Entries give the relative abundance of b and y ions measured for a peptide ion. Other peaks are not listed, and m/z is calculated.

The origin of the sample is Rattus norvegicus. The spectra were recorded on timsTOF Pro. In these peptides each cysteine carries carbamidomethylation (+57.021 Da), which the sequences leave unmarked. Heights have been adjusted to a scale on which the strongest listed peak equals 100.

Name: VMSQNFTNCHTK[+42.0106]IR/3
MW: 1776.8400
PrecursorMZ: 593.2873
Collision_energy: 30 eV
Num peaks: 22
231.116 16 b2
288.203 26 y2
318.148 15 b3
428.727 17 y6++
458.309 14 y3
485.748 3 y7++
536.272 2 y8++
559.356 16 y4
560.250 3 b5
609.806 24 y9++
666.828 46 y10++
696.415 16 y5
730.857 33 y11++
774.373 100 y12++
802.371 13 b13++
808.366 9 b7
839.893 31 y13++
856.446 11 y6
970.489 11 y7
1071.536 18 y8
1218.605 12 y9
1332.648 12 y10

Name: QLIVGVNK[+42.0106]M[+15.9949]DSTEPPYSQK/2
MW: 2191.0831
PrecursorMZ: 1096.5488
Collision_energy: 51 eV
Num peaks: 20
242.150 36 b2
275.171 53 y2
355.234 17 b3
362.203 28 y3
454.302 15 b4
511.324 59 b5
525.267 29 y4
610.392 26 b6
622.320 38 y5
719.372 100 y6
724.435 32 b7
848.415 40 y7
894.541 27 b8
949.463 15 y8
1036.495 35 y9
1041.576 15 b9
1151.521 29 y10
1156.603 32 b10
1243.635 40 b11
1298.557 14 y11

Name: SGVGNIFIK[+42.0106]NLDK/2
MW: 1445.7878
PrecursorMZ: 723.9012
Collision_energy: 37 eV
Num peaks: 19
244.129 50 b3
262.140 58 y2
301.151 25 b4
375.224 37 y3
415.194 29 b5
489.267 79 y4
528.278 47 b6
659.372 100 y5
675.346 29 b7
772.456 63 y6
788.430 57 b8
919.525 78 y7
958.536 26 b9
1032.609 35 y8
1072.579 34 b10
1146.652 45 y9
1185.663 37 b11
1203.673 24 y10
1302.742 25 y11

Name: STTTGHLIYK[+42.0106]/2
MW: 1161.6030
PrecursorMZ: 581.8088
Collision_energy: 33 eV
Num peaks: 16
189.087 11 b2
189.123 11 y1
290.135 4 b3
352.187 100 y2
448.204 9 b5
465.271 23 y3
578.355 13 y4
585.263 41 b6
698.347 63 b7
715.414 16 y5
772.435 19 y6
811.431 70 b8
873.483 46 y7
974.494 41 b9
974.531 47 y8
1075.578 8 y9

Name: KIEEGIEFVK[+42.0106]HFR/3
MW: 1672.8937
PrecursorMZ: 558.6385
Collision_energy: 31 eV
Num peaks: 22
322.187 58 y2
438.248 50 y6++
459.246 44 y3
500.271 82 b4
502.769 74 y7++
557.293 68 b5
559.311 82 y8++
587.822 93 y9++
629.352 100 y4
652.343 63 y10++
670.377 31 b6
716.865 74 y11++
728.420 73 y5
773.407 42 y12++
799.420 67 b7
875.489 19 y6
946.488 35 b8
1004.531 96 y7
1045.556 29 b9
1117.615 41 y8
1174.637 6 y9
1303.679 24 y10

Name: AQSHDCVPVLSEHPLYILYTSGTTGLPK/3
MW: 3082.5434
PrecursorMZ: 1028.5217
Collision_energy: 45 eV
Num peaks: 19
424.194 48 b4
554.266 48 b10++
673.388 46 y7
699.252 42 b6
730.833 42 b13++
760.420 38 y8
798.320 73 b7
812.453 45 y15++
835.901 92 b15++
880.983 26 y16++
917.433 100 b16++
973.975 59 b17++
994.441 32 b9
1024.531 48 y10
1030.517 27 b18++
1107.525 40 b10
1250.699 30 y12
1330.686 73 y24++
1420.700 53 b26++

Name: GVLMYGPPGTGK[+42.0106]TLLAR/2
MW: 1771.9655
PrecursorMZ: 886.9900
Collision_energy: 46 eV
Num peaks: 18
270.181 48 b3
359.240 44 y3
401.222 84 b4
472.324 49 y4
564.285 19 b5
573.372 66 y5
621.307 37 b6
743.477 46 y6
800.499 100 y7
872.433 27 b9
901.547 38 y8
958.568 19 y9
973.481 47 b10
1055.621 38 y10
1152.674 31 y11
1209.695 46 y12
1372.758 7 y13
1503.799 19 y14

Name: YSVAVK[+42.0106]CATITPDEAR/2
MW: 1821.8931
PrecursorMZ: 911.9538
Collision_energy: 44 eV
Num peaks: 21
246.156 87 y2
350.171 69 b3
375.199 99 y3
421.208 70 b4
490.226 25 y4
520.277 94 b5
587.278 100 y5
688.326 80 y6
690.382 11 b6
801.410 63 y7
850.413 29 b7
902.458 85 y8
921.450 27 b8
973.495 88 y9
1022.498 70 b9
1133.526 80 y10
1135.582 46 b10
1236.629 67 b11
1303.631 72 y11
1402.699 47 y12
1473.737 67 y13

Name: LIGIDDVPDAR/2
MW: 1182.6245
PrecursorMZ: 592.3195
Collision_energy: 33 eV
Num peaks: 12
246.156 24 y2
284.197 27 b3
458.236 53 y4
557.304 35 y5
627.335 9 b6
672.331 36 y6
726.403 24 b7
787.358 38 y7
900.442 10 y8
957.464 100 y9
1009.520 15 b10
1070.548 16 y10

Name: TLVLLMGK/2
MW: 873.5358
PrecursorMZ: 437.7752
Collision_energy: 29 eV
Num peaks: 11
204.134 19 y2
215.139 14 b2
314.207 15 b3
335.175 47 y3
427.292 9 b4
448.259 43 y4
540.376 6 b5
561.343 28 y5
660.411 100 y6
671.416 3 b6
773.495 17 y7

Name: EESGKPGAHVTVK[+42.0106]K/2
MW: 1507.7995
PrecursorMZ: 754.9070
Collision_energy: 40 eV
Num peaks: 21
259.092 27 b2
317.218 18 y2
346.124 16 b3
403.146 26 b4
416.287 12 y3
517.334 25 y4
531.241 33 b5
616.403 22 y5
628.294 15 b6
685.315 24 b7
753.462 3 y6
756.352 18 b8
824.499 16 y7
881.520 3 y8
893.411 24 b9
978.573 100 y9
992.480 33 b10
1093.527 9 b11
1192.596 12 b12
1250.722 13 y12
1362.701 17 b13

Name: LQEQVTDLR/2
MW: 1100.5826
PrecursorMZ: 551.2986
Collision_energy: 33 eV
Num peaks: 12
242.150 13 b2
288.203 32 y2
371.193 13 b3
403.230 18 y3
499.251 37 b4
504.278 38 y4
598.320 3 b5
603.346 40 y5
699.367 8 b6
731.405 30 y6
860.447 100 y7
988.506 26 y8